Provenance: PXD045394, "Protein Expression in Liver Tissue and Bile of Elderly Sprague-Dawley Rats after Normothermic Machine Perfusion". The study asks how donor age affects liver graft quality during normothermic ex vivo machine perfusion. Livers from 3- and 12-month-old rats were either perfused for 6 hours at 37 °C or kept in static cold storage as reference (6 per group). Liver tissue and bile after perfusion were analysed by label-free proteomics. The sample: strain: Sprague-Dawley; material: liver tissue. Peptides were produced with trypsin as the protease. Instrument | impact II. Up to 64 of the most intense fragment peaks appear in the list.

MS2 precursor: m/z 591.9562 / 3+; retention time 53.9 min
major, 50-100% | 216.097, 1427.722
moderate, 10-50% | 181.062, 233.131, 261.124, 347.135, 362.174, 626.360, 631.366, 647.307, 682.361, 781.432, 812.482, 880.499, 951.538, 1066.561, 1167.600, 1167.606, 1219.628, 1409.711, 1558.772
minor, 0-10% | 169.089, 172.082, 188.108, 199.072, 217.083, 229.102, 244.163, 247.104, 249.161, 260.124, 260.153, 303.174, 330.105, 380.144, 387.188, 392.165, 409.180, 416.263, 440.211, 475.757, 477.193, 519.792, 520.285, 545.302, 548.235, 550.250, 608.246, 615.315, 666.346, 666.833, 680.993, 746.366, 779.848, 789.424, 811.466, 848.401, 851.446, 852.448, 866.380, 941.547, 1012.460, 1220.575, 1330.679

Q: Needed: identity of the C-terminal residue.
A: The residue is arginine (R).

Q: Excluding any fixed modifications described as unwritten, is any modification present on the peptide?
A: None.

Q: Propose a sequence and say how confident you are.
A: {"SQMPYTDAVVHEIQR": "99%"}

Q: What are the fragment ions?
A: 303.174 [y2] | 416.263 [y3] | 545.302 [y4] | 682.361 [y5] | 781.432 [y6] | 880.499 [y7] | 951.538 [y8] | 1066.561 [y9] | 1167.606 [y10] | 1330.679 [y11] | 1427.722 [y12] | 1558.772 [y13] | 216.097 [b2] | 347.135 [b3] | 1409.711 [y12-H2O] | 199.072 [b2-NH3] | 330.105 [b3-NH3] | 217.083 [int. TD] | 229.102 [int. MP] | 261.124 [int. PY] | 380.144 [int. YTD] | 387.188 [int. TDAV] | 392.165 [int. MPY] | 477.193 [int. PYTD] | 548.235 [int. PYTDA]

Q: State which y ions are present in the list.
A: y2, y3, y4, y5, y6, y7, y8, y9, y10, y11, y12 and y13.

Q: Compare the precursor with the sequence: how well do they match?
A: The expected m/z is 591.9578, making the error -2.7 ppm.

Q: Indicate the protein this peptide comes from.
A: Cytochrome P450 2C11 (Cyp2c11, P08683), residues 343 to 357.

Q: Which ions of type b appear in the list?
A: b2 and b3.